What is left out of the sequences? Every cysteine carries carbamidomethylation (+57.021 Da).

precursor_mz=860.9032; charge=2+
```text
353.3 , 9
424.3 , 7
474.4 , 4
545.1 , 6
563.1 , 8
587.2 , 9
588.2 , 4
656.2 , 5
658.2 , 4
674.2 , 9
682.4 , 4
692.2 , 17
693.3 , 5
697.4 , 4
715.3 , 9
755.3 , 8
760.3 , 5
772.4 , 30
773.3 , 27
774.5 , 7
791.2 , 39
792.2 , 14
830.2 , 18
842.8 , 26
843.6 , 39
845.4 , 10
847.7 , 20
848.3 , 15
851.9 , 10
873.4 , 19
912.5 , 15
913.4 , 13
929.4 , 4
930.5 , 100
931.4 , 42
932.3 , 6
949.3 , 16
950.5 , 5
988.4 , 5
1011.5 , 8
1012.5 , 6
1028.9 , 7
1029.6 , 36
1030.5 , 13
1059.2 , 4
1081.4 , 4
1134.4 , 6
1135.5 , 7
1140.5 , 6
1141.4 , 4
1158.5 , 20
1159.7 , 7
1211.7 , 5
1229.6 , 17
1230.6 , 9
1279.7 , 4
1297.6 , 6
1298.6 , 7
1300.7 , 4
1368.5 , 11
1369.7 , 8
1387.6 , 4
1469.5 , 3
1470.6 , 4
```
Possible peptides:
1. DSMSAAEVGTGQYATTK(+4.03), confident
PTMs: a SILAC label on K17 | Monoisotopic mass: 1719.7923 Da | Mass error: -0.3 ppm | Intensity explained: 70% | Backbone bonds with an ion: 13 of 16 | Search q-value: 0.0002 | Stretches of unproven order: D1-M3, T16-K17
Peak labels:
m/z 353.3: y3+
m/z 424.3: y4+
m/z 545.1: b6-H2O+
m/z 563.1: b6+
m/z 587.2: y5+
m/z 588.2: y5+ isotope
m/z 674.2: b7-H2O+
m/z 692.2: b7+
m/z 693.3: b7+ isotope
m/z 697.4: y6-H2O+
m/z 715.3: y6+
m/z 755.3: y7-NH3+
m/z 772.4: y7+
m/z 791.2: b8+
m/z 792.2: b8+ isotope
m/z 848.3: b9+
m/z 851.9: precursor-H2O++
m/z 873.4: y8+
m/z 912.5: y9-H2O+
m/z 930.5: y9+
m/z 931.4: y9+ isotope
m/z 949.3: b10+
m/z 950.5: b10+ isotope
m/z 988.4: b11-H2O+
m/z 1011.5: y10-H2O+
m/z 1029.6: y10+
m/z 1030.5: y10+ isotope
m/z 1134.4: b12+
m/z 1140.5: y11-H2O+
m/z 1158.5: y11+
m/z 1159.7: y11+ isotope
m/z 1211.7: y12-H2O+
m/z 1229.6: y12+
m/z 1230.6: y12+ isotope
m/z 1297.6: b13+
m/z 1300.7: y13+
m/z 1368.5: b14+
m/z 1387.6: y14+
m/z 1469.5: b15+
m/z 1470.6: b15+ isotope

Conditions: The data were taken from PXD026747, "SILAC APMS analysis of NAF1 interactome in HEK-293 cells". Sample: Homo sapiens. Sample conditions: strain: Flp-In T-REx 293; material: cells; time: 3 h induction. Protease for the digest: trypsin. The instrument was LTQ Orbitrap Elite. Fragments were measured at unit resolution, so match them within 0.5 m/z.